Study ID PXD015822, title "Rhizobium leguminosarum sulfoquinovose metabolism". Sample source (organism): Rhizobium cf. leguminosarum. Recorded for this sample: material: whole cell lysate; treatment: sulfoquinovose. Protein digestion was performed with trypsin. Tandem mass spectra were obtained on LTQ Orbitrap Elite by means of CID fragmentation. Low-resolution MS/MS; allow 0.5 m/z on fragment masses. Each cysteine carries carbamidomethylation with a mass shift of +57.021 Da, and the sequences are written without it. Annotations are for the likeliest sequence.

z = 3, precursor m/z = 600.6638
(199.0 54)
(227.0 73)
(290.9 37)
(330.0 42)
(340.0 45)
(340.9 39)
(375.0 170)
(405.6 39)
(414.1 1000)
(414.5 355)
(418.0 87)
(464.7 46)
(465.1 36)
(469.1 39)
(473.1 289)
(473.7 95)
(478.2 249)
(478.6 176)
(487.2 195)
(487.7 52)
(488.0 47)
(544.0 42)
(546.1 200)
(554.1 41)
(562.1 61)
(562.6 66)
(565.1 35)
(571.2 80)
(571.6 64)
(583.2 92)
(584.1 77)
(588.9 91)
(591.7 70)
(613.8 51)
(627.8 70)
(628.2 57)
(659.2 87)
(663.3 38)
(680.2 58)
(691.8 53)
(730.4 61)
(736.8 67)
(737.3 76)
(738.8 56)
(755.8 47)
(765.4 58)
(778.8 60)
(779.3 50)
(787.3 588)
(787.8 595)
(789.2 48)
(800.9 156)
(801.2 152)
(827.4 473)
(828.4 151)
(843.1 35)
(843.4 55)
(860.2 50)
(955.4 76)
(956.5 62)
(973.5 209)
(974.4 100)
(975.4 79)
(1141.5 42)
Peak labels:
418.0  y3 +QDR
546.1  y4 +Q
659.2  y5 +I
730.4  y6 +A
827.4  y7 +P
414.1  y7++
663.3  y11++
736.8  y12++ +F
787.8  y13++ +T
227.0  b2 +LL
973.5  b8
487.2  b8++
1141.5  b10 +PA
571.2  b10++
627.8  b11++ +I
691.8  b12++ +Q
755.8  b13++ +Q
955.4  b8-H2O
478.2  b8-H2O++
199.0  a2
828.4  y7 13C
974.4  b8 13C
Matches: {"LLTFFHTIPAIQQDR": "high"}
Precursor mass error: -1.9 ppm
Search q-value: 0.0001
Neutral mass: 1798.970 Da
Order not shown by the fragments: F5-I8, D14-R15